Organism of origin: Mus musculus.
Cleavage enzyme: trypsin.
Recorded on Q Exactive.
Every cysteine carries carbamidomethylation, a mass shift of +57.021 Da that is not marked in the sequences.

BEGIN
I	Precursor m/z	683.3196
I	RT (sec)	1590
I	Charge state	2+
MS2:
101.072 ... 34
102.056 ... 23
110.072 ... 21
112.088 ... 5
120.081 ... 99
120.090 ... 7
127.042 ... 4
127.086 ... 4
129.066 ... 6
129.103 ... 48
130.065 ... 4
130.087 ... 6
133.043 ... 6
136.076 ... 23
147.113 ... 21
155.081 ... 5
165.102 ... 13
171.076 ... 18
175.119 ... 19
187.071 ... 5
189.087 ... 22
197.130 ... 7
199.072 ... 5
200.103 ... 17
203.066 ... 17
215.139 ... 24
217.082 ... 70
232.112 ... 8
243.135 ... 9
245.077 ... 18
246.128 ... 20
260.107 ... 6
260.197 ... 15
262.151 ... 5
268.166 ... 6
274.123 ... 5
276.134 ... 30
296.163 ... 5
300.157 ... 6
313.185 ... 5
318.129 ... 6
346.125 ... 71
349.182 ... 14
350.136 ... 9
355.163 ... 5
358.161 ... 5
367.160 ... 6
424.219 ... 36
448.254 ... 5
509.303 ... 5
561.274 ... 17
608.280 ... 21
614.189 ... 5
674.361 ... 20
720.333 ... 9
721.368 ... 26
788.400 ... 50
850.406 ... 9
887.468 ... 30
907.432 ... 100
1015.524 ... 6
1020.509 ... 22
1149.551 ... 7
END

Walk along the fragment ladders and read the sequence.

The 2+ precursor ion, m/z 683.3196, has neutral mass 1364.625 Da.

Reading the y ions from the C-terminus, with water plus a proton (19.018) as the start:
y1 175.119: +156.101 = R
y2 262.151: +87.032 = S
y3 349.182: +87.031 = S
y4 448.254: +99.072 = V
y5 608.280: +160.026 = C(+57.02)
y6 721.368: +113.088 = L/I
y7 850.406: +129.038 = E
y8 907.432: +57.026 = G
y9 1020.509: +113.077 = L/I
y10 1149.551: +129.042 = E
MH+ exceeds the last y ion by 216.08, corresponding to a gap that could be D + T, or E + S

b ions: N-terminus first, starting mass one proton (1.007):
b2 217.082: +216.075 = a gap that could be D + T, or E + S
b3 346.125: +129.043 = E

So far the sequence reads [216.075]ELGELCVSSR, with masses in place of the unread parts. Each L may be isoleucine.

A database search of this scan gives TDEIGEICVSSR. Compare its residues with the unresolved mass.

The gap of 216.075 is TD, calculated 216.075.
Its calculated mass is 1364.624 Da, and the precursor gives 1364.625.

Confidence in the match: 0.99
Fragment assignments: immonium E 102.056, immonium R-NH3 112.088, immonium C(cam) 133.043, y1 175.119, a2 189.087, b2-H2O 199.072, b2 217.082, y2 262.151, EIG internal 300.157, a3 318.129, b3 346.125, y3 349.182, DEI internal 358.161, y4 448.254, y5 608.280, y6 721.368, y7 850.406, y8 907.432, y9 1020.509, y10 1149.551